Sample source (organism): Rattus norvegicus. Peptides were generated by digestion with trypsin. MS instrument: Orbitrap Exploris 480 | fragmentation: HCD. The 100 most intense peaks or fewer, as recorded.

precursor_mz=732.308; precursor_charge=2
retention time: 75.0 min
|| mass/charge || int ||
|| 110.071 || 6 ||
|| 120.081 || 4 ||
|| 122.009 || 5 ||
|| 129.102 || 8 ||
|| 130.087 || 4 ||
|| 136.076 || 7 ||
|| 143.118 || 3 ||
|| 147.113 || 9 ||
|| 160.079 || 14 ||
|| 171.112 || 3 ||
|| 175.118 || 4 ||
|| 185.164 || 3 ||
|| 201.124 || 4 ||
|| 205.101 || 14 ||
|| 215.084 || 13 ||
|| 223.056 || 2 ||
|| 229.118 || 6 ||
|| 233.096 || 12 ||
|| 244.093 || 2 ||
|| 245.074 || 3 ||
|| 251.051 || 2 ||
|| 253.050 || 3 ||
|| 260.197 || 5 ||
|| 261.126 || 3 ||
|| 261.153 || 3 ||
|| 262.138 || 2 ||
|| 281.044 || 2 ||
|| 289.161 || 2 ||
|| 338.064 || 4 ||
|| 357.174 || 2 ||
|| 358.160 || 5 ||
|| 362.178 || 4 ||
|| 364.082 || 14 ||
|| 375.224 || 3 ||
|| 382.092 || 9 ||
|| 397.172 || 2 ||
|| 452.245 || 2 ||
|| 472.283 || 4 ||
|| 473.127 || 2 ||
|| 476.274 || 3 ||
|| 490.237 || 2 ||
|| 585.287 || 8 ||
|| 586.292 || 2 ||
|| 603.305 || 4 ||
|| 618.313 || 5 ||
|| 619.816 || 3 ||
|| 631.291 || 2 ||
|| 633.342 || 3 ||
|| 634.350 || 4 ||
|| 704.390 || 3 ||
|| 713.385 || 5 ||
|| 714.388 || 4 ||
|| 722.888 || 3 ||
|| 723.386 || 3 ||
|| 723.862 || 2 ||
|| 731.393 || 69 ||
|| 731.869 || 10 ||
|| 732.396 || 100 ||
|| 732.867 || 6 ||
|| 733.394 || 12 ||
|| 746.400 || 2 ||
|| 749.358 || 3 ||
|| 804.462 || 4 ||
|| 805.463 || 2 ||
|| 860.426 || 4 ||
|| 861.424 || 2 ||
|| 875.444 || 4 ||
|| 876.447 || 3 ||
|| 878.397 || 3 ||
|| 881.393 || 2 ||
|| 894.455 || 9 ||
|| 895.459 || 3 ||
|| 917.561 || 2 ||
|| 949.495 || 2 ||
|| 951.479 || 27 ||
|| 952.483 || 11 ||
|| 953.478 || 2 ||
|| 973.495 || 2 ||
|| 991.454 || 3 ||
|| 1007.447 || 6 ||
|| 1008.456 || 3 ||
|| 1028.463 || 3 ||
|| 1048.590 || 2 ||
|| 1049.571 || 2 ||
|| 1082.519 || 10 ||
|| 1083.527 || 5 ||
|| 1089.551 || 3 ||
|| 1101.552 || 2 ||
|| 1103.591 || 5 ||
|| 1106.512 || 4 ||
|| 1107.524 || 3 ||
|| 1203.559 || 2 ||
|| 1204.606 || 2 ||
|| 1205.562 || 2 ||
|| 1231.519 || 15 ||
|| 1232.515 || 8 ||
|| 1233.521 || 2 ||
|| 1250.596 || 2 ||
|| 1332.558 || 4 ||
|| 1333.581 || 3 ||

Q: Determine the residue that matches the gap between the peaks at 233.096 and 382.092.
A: Measured gap 148.996 versus residue mass 148.997: a match to cysteine (C) with methylthio (MMTS) blocking.

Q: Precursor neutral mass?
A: By the relation M = (m/z − 1.00728) × 2, M is 1462.601 Da.

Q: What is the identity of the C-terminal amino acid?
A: Lysine (K).

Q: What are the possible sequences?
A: MTC(mmts)MGYPGTTLDK
Match confidence: confident
Other contenders: none

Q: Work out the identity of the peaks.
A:
129.10: y1-H2O
130.09: y1-NH3
136.08: immonium Y
147.11: y1
201.12: int. LD-CO
205.10: a2
215.08: b2-H2O
223.06: int. TC(mmts)-CO
229.12: int. LD
233.10: b2
251.05: int. TC(mmts)
253.05: int. C(mmts)M-CO
262.14: y2
281.04: int. C(mmts)M
338.06: int. C(mmts)MG
364.08: b3-H2O
375.22: y3
382.09: b3
476.27: y4
585.29: int. PGTTLD
586.29: int. PGTTLD 13C
713.39: y7-H2O
714.39: y7-H2O 13C
894.46: y8
895.46: y8 13C
951.48: y9
952.48: y9 13C
953.48: y9 13C2
1082.52: y10
1083.53: y10 13C
1231.52: y11
1232.52: y11 13C
1233.52: y11 13C2
1332.56: y12